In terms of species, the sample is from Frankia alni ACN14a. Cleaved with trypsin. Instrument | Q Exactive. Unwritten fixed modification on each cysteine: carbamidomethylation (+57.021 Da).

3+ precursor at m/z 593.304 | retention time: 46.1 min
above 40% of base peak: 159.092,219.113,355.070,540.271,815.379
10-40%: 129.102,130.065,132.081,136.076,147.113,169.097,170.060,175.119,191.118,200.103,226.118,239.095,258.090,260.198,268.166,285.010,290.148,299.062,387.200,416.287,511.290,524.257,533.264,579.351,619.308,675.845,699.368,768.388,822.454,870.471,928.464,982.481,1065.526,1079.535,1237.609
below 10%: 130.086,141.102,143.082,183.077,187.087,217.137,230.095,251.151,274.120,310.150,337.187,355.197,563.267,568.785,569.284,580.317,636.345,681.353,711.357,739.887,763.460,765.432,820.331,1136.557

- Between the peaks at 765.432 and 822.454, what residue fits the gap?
  The spacing comes out at 57.022. That corresponds to glycine (G), residue mass 57.021.

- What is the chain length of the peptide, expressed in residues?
  It contains 16 residues.

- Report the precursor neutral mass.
  Neutral mass: 1776.890 Da; formula: (m/z − 1.00728) × 3.

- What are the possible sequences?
  DKPAVSTPCGWYGVIK 99%

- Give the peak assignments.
  147.113: y1
260.198: y2
416.287: y4
579.351: y5
765.432: y6
822.454: y7
982.481: y8
1079.535: y9
540.271: y9²⁺
511.290: b5
699.368: b7
129.102: y1-H2O
130.086: y1-NH3
226.118: b2-H2O
681.353: b7-H2O
268.166: int PAV
355.197: int PAVS
136.076: immonium Y
159.092: immonium W

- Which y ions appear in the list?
  y1, y2, y4, y5, y6, y7, y8 and y9.

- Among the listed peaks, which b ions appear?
  b5 and b7.